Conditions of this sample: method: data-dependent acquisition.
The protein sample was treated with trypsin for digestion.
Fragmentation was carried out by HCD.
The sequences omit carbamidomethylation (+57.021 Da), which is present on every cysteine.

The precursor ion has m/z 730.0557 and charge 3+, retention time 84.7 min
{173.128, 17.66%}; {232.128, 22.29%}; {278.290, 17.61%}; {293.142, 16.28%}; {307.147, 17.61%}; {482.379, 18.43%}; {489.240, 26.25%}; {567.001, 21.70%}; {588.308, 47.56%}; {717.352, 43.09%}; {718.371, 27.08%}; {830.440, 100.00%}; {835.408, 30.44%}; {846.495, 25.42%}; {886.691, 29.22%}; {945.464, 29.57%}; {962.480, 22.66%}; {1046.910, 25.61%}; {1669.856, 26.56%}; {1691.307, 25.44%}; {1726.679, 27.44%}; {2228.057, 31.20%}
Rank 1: IFTEDGVSIPVTVIEVEANR - very likely, 90%
Mods: none; Molecular formula: C97H158N24O33; Calculated monoisotopic mass: 2187.1423 Da; Order not fixed by the main ion series: I1-I9, P10-V13, E17-R20
Ion assignments:
| m/z | ion |
|---|---|
| 489.24 | y4 |
| 588.31 | y5 |
| 717.35 | y6 |
| 830.44 | y7 |
| 962.48 | b9 |